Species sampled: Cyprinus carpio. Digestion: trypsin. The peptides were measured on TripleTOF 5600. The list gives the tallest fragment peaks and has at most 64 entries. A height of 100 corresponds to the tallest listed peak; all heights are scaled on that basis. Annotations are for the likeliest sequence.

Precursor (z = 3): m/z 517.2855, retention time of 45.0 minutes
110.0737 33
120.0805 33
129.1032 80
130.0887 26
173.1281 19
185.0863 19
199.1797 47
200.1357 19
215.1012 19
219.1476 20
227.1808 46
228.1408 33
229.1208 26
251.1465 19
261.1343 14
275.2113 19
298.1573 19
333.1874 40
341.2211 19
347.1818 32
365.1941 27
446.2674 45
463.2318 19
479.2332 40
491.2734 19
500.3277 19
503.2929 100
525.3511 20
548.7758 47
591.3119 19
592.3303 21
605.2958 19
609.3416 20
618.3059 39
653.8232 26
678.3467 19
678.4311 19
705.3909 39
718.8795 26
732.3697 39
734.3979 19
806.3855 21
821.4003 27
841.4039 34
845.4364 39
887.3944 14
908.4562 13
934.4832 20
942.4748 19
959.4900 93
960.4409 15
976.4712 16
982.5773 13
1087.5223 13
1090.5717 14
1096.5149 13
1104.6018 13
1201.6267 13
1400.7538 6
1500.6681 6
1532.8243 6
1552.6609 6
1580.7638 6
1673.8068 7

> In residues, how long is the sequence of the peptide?
Residue count: 14.

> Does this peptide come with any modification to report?
None.

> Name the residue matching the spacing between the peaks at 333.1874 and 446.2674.
A gap of 113.0800 fits leucine or isoleucine (L/I), residue mass 113.0841.

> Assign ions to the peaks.
110.0737 [Imm-H] | 199.1797 [a2] | 333.1874 [y3] | 341.2211 [b3] | 365.1941 [internal NLH] | 446.2674 [y4] | 479.2332 [internal NLHN] | 503.2929 [y5] | 548.7758 [y10^2+] | 609.3416 [b11^2+] | 653.8232 [y12-NH3^2+] | 705.3909 [b6] | 718.8795 [y13^2+] | 732.3697 [y7] | 845.4364 [y8] | 942.4748 [y9-NH3] | 959.4900 [y9]

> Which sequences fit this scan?
#1 LLNLHNINDGLSAR (99%)

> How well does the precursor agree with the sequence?
The calculated m/z equals 517.2864; accordingly, the error equals -1.7 ppm.

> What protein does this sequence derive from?
Uroplakin-3a-like (LOC109089604, A0A9Q9VBB9), residues 175 to 188; it is shared, with other genes numbering 3.

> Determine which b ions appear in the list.
b3, b6 and b11.

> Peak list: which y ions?
y3, y4, y5, y7, y8, y9, y10 and y13.